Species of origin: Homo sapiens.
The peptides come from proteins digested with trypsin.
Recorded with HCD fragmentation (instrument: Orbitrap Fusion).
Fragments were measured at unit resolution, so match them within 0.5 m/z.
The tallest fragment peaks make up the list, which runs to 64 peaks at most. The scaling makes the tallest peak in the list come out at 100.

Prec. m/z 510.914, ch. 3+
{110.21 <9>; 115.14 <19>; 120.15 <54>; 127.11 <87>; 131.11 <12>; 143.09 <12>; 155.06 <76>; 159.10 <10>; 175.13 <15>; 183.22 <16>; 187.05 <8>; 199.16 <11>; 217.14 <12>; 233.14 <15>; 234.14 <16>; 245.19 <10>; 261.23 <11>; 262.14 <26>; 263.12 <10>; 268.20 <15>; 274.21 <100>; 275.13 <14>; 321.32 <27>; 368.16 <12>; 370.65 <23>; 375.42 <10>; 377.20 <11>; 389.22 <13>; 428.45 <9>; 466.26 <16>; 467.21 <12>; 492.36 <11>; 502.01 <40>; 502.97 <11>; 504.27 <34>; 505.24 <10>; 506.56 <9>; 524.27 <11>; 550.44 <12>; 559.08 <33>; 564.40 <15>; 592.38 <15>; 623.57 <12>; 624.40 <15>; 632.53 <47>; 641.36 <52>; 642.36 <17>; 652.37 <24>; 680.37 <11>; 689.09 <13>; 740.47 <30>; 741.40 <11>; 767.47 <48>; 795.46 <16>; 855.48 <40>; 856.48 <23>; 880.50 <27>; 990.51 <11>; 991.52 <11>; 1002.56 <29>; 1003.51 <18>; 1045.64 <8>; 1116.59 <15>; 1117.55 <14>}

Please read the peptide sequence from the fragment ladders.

Neutral mass 1529.720 Da (precursor m/z 510.914, 3+).

For the y series, read from the C-terminus and start from water plus a proton (19.018):
y1 175.13: +156.11 = R
y2 274.21: +99.08 = V
y3 389.22: +115.01 = D
y4 504.27: +115.05 = D
y5 641.36: +137.09 = H
y6 740.47: +99.11 = V
y7 855.48: +115.01 = D
y8 1002.56: +147.08 = F
y9 1116.59: +114.03 = N
From the end of the y ladder to the whole peptide (MH+): 414.14 = residues left unassigned

The b series goes from the N-terminus, and its starting value is a proton (1.007):
b2 155.06: +154.05 = maybe G + P; order not shown
b3 268.20: +113.14 = L/I

The complement of y 1116.59 lies 146.94 from b 268.20: F

The steps fix (154.05 Da)LFNFDVHDDVR, where a mass stands for residues that they leave open. Mass does not tell L from I, so L stands for either.

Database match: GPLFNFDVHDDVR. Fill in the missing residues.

- GP: calculated 154.074, observed 154.05
Total: 1529.726 Da calculated, 1529.720 Da from the precursor.

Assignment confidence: almost certain
Peak assignments: immonium H 110.21; immonium F 120.15; a2 127.11; b2 155.06; y1 175.13; b3 268.20; y2 274.21; y5^2+ 321.32; y6^2+ 370.65; y3 389.22; y7^2+ 428.45; y8^2+ 502.01; y4 504.27; y4 iso1 505.24; y9^2+ 559.08; y10^2+ 632.53; y5 641.36; y5 iso1 642.36; y11^2+ 689.09; y6 740.47; y6 iso1 741.40; y7 855.48; y7 iso1 856.48; y8 1002.56; y8 iso1 1003.51; y9 1116.59